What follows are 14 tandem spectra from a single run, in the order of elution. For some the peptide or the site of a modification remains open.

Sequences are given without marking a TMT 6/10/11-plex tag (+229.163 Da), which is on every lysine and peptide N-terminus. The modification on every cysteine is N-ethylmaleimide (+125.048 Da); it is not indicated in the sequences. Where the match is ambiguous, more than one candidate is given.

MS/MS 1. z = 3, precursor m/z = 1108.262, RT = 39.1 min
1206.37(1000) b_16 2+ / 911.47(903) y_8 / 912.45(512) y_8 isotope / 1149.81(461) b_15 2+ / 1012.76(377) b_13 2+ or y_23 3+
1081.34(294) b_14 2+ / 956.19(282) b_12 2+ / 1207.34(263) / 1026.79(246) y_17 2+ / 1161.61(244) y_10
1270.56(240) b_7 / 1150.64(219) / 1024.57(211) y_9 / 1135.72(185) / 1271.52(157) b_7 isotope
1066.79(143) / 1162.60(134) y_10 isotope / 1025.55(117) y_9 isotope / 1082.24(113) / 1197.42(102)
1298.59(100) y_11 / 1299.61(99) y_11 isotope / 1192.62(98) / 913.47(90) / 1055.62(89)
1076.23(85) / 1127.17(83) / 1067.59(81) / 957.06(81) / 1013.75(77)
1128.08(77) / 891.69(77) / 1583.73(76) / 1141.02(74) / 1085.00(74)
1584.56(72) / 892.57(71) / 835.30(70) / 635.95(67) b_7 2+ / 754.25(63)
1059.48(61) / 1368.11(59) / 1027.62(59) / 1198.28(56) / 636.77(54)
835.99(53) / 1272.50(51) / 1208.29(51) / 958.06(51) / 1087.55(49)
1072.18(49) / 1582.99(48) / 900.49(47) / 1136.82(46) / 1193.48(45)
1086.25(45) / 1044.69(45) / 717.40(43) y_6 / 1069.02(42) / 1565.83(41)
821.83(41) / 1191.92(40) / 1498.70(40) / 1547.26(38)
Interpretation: GCGPEKDHVYLQLHHLPPEQLATR picked at isotope +1
Match probability: 99%
Formula: C143[13C]8H235N39[15N]2O41S
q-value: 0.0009

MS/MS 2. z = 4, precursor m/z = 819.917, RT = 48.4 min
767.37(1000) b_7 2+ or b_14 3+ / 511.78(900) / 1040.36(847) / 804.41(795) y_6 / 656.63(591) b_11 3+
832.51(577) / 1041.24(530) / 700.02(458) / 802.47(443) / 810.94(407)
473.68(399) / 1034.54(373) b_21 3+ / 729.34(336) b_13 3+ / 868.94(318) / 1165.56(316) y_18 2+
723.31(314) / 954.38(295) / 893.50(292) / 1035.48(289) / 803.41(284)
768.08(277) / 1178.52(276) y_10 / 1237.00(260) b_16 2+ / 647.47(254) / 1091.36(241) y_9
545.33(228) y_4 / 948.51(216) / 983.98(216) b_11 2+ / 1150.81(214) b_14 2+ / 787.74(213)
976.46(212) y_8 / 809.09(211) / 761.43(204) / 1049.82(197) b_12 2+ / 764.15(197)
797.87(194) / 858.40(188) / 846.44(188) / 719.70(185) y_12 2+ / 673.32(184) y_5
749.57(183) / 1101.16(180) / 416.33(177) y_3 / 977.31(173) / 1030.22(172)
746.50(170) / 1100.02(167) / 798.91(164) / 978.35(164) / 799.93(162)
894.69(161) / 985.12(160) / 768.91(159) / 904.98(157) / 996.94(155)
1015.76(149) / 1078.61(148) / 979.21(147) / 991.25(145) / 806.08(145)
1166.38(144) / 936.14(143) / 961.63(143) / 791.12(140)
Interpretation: LMKDNKDTFGEMSDGDMQEQLR picked at isotope +1
Match probability: 98%
Formula: C129[13C]12H230N33[15N]3O46S3
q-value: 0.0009

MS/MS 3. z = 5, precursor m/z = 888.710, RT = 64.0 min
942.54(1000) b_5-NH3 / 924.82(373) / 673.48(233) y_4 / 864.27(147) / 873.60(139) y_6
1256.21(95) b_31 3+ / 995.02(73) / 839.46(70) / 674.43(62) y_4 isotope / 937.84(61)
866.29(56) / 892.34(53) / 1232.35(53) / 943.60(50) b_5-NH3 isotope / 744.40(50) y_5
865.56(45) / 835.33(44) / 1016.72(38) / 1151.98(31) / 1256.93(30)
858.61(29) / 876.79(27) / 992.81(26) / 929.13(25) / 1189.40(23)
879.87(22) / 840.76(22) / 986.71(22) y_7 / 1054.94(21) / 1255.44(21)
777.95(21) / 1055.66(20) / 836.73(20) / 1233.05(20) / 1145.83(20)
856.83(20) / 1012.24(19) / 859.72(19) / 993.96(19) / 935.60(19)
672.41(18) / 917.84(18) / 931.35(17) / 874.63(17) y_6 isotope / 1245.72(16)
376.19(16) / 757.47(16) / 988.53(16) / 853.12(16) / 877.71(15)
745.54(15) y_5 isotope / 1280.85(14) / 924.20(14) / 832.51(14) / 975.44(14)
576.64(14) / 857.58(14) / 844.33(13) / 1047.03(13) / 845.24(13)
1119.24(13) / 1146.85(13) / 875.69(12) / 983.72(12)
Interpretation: VGSEKPGATSSPLLPPDHTPKPSGAEQVLEAPLSK picked at isotope +1
Match probability: 85%
Formula: C187[13C]16H333N45[15N]4O60
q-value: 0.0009

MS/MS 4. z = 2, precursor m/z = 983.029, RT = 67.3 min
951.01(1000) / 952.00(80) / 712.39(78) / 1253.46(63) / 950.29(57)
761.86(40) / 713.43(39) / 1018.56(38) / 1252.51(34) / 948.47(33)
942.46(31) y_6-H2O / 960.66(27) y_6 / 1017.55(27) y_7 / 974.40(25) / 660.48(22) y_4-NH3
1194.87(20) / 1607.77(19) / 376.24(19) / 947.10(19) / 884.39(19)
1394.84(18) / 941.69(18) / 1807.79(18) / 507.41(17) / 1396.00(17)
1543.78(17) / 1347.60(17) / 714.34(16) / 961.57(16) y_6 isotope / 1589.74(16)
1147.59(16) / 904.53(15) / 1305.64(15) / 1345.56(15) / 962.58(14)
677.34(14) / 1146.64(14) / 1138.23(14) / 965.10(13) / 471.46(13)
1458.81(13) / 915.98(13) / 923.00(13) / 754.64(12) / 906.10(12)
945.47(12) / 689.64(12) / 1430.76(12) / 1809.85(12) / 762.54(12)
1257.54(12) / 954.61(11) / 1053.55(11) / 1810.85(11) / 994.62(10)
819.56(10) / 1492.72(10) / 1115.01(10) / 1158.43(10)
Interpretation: QLM[Oxidation]AEEGPWGLMK picked at isotope +1
Match probability: 85%
Formula: C82[13C]8H144N18[15N]2O24S2
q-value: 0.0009

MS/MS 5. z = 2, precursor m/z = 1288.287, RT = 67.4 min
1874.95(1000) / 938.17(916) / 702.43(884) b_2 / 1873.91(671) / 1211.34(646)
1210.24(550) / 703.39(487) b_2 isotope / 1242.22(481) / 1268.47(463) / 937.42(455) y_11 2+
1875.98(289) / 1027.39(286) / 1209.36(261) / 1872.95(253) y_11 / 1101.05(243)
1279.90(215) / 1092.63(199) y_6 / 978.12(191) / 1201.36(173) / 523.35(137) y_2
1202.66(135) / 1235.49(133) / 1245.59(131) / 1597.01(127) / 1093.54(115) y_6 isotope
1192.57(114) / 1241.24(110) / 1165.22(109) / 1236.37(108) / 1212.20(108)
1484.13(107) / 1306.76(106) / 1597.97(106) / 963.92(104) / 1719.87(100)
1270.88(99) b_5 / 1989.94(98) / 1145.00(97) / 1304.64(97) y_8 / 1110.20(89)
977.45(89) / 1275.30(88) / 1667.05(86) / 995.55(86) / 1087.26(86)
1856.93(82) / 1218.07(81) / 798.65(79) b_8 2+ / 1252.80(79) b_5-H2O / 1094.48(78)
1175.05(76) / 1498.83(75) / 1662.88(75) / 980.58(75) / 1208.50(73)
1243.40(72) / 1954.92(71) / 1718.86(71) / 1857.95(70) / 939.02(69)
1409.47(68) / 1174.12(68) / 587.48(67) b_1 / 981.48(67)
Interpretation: KDPNKLVLCEVFK picked at isotope +1
Match probability: 65%
Other possibilities: KDPN[Deamidated]KLVLCEVFK (35%)
The extra dalton could be deamidation or an isotope peak.

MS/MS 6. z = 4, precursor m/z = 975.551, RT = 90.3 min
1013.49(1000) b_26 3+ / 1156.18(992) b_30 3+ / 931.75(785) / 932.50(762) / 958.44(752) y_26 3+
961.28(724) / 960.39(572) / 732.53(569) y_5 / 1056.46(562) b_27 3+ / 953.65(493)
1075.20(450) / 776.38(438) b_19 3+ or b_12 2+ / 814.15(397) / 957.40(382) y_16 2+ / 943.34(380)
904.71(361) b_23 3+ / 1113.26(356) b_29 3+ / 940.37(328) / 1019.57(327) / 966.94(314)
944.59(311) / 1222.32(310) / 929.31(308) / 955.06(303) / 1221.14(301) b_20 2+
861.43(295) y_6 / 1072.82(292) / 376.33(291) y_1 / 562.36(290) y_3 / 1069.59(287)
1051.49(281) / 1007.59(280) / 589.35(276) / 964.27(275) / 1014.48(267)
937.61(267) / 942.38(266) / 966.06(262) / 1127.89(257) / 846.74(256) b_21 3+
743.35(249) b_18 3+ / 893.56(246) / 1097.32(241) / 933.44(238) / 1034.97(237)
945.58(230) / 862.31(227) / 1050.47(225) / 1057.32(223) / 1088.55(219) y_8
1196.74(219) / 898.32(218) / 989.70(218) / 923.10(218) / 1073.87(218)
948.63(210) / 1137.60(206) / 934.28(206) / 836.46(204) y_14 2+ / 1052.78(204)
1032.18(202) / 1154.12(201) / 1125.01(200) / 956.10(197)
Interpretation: GDKPGLAIGGNIQAPHLEVNPSSVNIEGLEGK picked at isotope +1
Match probability: 90%
Other possibilities: GDKPGLAIGGNIQAPHLEVN[Deamidated]PSSVNIEGLEGK (5%)
The extra dalton could be deamidation or an isotope peak.
Formula: C163[13C]12H288N43[15N]3O53
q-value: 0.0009

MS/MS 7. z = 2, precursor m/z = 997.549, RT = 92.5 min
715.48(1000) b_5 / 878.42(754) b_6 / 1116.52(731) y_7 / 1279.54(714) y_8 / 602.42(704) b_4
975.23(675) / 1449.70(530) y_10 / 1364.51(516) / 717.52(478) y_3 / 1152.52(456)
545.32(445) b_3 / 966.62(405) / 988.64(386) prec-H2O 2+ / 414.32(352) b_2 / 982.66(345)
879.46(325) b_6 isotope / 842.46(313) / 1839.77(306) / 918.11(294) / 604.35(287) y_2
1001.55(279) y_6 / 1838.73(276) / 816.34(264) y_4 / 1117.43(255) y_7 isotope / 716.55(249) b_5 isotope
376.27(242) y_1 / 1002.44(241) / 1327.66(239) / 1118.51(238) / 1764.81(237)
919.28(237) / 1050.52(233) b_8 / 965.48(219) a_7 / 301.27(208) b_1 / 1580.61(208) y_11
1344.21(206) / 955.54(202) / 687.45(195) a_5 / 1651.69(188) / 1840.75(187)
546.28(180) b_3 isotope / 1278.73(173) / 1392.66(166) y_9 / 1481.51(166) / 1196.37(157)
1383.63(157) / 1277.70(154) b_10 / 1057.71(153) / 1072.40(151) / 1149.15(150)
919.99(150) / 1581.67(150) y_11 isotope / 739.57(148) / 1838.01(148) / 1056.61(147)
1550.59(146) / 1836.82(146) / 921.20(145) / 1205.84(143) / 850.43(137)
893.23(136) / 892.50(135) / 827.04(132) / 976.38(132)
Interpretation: ALMGLYN[Deamidated]GQVLCK
Match probability: 95%
Formula: C84[13C]8H150N18[15N]2O24S2
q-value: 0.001

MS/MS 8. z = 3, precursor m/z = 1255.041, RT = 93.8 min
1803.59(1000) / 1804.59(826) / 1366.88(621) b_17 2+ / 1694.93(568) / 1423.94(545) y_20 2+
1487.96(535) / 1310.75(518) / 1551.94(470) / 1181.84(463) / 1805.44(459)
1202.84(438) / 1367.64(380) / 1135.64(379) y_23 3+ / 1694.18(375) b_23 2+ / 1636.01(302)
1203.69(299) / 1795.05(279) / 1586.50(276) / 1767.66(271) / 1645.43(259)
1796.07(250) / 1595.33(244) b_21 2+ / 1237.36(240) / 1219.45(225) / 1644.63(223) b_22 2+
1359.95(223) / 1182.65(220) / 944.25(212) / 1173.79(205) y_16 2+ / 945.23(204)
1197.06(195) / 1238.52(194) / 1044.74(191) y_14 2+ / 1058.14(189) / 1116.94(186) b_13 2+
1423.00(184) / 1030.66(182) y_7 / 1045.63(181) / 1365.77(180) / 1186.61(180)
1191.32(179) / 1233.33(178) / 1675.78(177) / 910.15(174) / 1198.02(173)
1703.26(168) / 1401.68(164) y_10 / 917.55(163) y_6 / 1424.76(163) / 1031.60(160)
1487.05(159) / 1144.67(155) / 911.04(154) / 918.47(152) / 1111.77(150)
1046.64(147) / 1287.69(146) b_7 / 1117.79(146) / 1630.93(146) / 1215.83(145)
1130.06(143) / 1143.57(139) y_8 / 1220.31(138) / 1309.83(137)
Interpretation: ESLKELEEEEAEKEEQ[Deamidated]LLQQSVVK picked at isotope +1
Match probability: 30%
Other possibilities: ESLKELEEEEAEKEEQLLQ[Deamidated]QSVVK picked at isotope +1 (15%); ESLKELEEEEAEKEEQLLQQSVVK picked at isotope +2 (15%); ESLKELEEEEAEKEEQLLQQ[Deamidated]SVVK picked at isotope +1 (15%)
The extra dalton could be deamidation or an isotope peak.

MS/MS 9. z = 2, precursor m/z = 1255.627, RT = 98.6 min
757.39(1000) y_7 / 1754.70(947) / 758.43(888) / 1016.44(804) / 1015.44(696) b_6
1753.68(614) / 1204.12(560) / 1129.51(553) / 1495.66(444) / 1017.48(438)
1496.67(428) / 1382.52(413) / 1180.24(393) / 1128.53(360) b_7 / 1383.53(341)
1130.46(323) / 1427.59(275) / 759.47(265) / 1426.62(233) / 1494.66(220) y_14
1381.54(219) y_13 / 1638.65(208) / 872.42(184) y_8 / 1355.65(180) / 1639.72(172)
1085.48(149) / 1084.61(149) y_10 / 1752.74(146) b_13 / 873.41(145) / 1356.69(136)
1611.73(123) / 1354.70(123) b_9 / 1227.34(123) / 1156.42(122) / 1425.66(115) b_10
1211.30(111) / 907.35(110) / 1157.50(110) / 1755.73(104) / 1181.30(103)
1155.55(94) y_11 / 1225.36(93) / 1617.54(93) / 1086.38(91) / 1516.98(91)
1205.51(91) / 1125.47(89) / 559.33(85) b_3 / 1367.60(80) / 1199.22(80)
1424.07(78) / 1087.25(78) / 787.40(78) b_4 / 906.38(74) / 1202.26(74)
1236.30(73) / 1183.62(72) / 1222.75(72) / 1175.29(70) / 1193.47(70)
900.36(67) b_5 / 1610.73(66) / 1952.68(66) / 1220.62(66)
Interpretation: SELCLDLPEAPDDPAALETR picked at isotope +1
Match probability: 99%
Formula: C105[13C]4H174N25[15N]O39S
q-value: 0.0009

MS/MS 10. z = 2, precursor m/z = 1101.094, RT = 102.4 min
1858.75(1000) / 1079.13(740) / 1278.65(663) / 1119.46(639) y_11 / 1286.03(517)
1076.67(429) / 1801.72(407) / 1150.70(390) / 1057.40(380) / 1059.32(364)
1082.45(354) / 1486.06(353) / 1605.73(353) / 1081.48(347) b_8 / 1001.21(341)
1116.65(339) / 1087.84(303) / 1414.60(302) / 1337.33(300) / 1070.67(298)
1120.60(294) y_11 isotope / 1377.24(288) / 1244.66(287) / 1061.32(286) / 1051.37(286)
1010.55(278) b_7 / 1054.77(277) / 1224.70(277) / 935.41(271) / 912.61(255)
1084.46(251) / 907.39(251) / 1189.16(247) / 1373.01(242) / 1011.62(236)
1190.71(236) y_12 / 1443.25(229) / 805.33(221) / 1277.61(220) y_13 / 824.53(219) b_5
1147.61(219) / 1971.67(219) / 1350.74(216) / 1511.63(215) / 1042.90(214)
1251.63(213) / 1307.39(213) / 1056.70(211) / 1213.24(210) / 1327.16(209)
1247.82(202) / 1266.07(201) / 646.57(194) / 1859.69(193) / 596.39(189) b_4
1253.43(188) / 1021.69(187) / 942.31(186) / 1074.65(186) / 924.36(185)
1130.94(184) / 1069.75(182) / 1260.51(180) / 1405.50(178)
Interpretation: LGPVCVSAPASMLAVTSSR picked at isotope +1
Match probability: 70%

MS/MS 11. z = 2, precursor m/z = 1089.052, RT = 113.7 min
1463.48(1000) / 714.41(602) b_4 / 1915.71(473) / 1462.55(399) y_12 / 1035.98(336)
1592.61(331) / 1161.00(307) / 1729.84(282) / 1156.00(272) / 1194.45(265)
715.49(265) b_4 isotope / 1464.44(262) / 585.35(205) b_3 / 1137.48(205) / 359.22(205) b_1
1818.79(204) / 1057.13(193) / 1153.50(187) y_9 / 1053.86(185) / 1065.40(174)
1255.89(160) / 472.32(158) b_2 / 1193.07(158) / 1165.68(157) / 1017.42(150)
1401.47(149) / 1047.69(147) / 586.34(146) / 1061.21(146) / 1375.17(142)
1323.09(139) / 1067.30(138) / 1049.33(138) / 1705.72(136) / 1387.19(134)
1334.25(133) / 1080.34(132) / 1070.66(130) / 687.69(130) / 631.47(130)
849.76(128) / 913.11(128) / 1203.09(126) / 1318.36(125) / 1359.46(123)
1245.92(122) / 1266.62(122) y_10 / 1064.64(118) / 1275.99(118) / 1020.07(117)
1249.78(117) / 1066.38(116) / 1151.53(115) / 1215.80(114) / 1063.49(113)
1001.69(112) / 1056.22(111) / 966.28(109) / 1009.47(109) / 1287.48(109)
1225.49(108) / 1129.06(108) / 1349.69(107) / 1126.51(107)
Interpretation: ELIEPVLTCFNDADSR picked at isotope +1
Match probability: 50%
Other possibilities: ELIEPVLTCFN[Deamidated]DADSR (20%)
The extra dalton could be deamidation or an isotope peak.

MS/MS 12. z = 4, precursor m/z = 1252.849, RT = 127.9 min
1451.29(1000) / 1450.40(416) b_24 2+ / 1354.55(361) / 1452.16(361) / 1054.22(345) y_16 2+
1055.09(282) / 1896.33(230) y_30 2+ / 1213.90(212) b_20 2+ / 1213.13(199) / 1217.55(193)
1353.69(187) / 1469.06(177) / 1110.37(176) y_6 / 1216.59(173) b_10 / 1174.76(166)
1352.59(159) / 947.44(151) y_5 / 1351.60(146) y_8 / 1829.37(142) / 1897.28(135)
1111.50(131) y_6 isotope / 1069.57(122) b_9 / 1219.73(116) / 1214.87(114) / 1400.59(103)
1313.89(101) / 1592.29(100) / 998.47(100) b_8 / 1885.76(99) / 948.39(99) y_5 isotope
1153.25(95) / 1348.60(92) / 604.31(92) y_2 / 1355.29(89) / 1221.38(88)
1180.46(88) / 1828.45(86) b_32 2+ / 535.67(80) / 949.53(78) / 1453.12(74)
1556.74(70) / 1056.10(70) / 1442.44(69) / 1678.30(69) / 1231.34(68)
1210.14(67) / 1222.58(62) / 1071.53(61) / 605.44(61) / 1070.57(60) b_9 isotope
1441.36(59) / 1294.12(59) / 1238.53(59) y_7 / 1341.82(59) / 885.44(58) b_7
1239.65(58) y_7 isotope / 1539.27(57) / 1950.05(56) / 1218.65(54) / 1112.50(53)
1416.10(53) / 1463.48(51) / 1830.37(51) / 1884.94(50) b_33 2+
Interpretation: ENGLNAGLAFPTGCSLNNCAAHYTPN[Deamidated]AGDTTVLQYDDICK picked at isotope +2
Match probability: 25%
Other possibilities: ENGLNAGLAFPTGCSLN[Deamidated]NCAAHYTPNAGDTTVLQYDDICK picked at isotope +2 (20%); ENGLNAGLAFPTGCSLNN[Deamidated]CAAHYTPNAGDTTVLQYDDICK picked at isotope +2 (20%); ENGLNAGLAFPTGCSLNNCAAHYTPNAGDTTVLQYDDICK picked at isotope +3 (20%)
The extra dalton could be deamidation or an isotope peak.

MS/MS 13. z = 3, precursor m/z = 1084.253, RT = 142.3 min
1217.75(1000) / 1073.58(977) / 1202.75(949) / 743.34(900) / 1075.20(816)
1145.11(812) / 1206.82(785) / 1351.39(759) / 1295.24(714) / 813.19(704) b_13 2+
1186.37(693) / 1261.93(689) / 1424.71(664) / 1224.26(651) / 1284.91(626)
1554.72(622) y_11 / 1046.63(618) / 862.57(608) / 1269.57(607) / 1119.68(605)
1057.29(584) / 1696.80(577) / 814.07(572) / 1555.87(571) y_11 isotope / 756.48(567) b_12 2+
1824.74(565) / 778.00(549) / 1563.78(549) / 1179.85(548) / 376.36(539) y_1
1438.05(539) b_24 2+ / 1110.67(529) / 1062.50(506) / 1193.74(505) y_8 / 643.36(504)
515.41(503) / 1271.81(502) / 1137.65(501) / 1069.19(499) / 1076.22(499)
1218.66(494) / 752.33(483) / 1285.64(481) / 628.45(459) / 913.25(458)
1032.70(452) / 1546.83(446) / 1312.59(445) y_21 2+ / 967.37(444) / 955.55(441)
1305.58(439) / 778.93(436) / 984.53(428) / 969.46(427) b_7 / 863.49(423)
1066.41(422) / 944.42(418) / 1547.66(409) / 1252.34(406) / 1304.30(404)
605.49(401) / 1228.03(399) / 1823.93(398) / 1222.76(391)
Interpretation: NPNAMLVNLEEGLAPTYQDVLYQAK picked at isotope +1
Match probability: 50%

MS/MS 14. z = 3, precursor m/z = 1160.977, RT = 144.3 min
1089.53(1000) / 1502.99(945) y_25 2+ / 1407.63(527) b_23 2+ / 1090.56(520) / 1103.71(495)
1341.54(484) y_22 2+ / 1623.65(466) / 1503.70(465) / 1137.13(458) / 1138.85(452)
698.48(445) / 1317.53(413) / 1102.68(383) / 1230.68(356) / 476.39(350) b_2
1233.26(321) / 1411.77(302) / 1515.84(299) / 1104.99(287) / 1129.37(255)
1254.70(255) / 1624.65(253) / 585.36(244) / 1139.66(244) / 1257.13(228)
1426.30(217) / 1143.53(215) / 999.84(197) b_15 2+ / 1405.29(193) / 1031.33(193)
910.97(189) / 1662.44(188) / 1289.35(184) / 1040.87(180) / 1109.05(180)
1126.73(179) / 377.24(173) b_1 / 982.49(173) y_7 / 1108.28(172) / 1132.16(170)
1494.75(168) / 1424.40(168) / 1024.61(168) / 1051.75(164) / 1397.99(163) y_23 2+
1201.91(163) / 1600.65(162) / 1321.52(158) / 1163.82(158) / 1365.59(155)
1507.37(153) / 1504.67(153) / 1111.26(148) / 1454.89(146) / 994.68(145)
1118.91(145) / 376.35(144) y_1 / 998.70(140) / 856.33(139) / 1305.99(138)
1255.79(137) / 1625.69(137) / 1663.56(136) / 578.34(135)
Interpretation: FVPIIGLAMPLSGKDEENGAISDFSGK picked at isotope +1
Match probability: 25%
Other possibilities: FVPIIGLAMPLSGKDEEN[Deamidated]GAISDFSGK (20%)
The extra dalton could be deamidation or an isotope peak.

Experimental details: Sample from Mus musculus. Peptides were produced with trypsin as the protease. The measurements used LTQ Orbitrap Velos as the mass spectrometer and CID for fragmentation. Fragment m/z values are accurate only to about 0.5.